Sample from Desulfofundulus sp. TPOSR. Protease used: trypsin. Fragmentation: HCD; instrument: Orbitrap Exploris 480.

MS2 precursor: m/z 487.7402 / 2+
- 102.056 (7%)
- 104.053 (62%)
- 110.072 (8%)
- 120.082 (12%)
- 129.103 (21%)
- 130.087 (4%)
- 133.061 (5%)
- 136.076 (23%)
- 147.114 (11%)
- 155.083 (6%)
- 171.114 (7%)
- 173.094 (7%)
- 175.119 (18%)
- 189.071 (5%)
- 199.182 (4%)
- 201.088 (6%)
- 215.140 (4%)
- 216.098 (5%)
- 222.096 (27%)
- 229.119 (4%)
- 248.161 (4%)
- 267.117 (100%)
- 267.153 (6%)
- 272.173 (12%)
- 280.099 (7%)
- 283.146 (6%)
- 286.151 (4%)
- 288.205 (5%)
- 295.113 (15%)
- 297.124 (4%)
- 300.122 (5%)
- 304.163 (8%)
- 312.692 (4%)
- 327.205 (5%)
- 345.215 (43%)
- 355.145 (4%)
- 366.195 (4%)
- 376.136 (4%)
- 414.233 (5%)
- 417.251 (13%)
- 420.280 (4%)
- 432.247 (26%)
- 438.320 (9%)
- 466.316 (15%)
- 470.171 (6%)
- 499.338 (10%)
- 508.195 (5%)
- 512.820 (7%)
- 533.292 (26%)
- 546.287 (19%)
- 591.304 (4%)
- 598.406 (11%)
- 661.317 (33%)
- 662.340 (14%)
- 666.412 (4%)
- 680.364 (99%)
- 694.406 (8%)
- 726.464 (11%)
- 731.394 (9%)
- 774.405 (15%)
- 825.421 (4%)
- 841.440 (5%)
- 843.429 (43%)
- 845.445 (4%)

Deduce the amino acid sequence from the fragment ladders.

The neutral mass calculated from the precursor m/z 487.7402 and charge 2+ is 973.466 Da.

With water plus a proton (19.018) as the starting point, the y ladder from the C-terminus reads:
y1 147.114: +128.096 = K
y2 248.161: +101.047 = T
y3 345.215: +97.054 = P
y4 432.247: +87.032 = S
y5 533.292: +101.045 = T
y6 680.364: +147.072 = F
y7 843.429: +163.065 = Y
Final y -> MH+: 131.04 = M

Matched peptide: MYFTSPTK. Calculated mass: 973.458 Da.

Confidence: 99%
Fragment ions:
- 104.05: immonium M
- 120.08: immonium F
- 129.10: y1-H2O
- 130.09: y1-NH3
- 136.08: immonium Y
- 147.11: y1
- 248.16: y2
- 267.12: a2
- 267.15: y5 2+
- 295.11: b2
- 327.21: y3-H2O
- 345.22: y3
- 414.23: y4-H2O
- 432.25: y4
- 533.29: y5
- 680.36: y6
- 825.42: y7-H2O
- 843.43: y7